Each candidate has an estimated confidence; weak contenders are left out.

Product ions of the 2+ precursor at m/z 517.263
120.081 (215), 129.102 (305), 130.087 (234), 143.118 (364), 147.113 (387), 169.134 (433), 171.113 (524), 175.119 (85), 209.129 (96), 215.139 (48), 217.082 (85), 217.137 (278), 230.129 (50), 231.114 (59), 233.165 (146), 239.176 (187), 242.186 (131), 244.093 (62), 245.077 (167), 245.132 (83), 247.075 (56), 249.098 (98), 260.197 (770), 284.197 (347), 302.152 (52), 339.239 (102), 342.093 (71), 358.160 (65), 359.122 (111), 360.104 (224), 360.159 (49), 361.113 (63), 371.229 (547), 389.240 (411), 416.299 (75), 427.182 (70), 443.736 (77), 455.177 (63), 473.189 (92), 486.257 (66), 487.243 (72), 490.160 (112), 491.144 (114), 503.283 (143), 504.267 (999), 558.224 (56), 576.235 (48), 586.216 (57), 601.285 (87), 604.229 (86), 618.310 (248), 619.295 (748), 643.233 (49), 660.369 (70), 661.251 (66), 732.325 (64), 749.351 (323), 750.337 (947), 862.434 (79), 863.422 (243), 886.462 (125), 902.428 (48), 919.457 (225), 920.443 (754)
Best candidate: LGLMDN[Deamidated]EIK (0.99)
Elemental formula: C44H76N10O16S | Calculated mass: 1032.5161 Da | Matched intensity: 72% | Observed mass: 1032.511 Da | Order not fixed by the main ion series: none
Peak assignments:
147.11	y1
260.20	y2
389.24	y3
504.27	y4
619.30	y5
750.34	y6
863.42	y7
920.44	y8
171.11	b2
284.20	b3
129.10	y1-H2O
130.09	y1-NH3
242.19	y2-H2O
371.23	y3-H2O
486.26	y4-H2O
487.24	y4-NH3
601.29	y5-H2O
732.33	y6-H2O
902.43	y8-H2O
143.12	a2
217.08	internal-N[Deamidated]E-CO
217.14	internal-LM-CO
245.08	internal-N[Deamidated]E
245.13	internal-LM
247.08	internal-MD
302.15	internal-GLM
342.09	internal-DN[Deamidated]E-H2O
358.16	internal-N[Deamidated]EI
360.10	internal-DN[Deamidated]E
360.16	internal-LMD
473.19	internal-DN[Deamidated]EI
491.14	internal-MDN[Deamidated]E

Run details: The sample originates from Homo sapiens. Enzyme used for proteolysis: trypsin. The peptide ions were fragmented by HCD.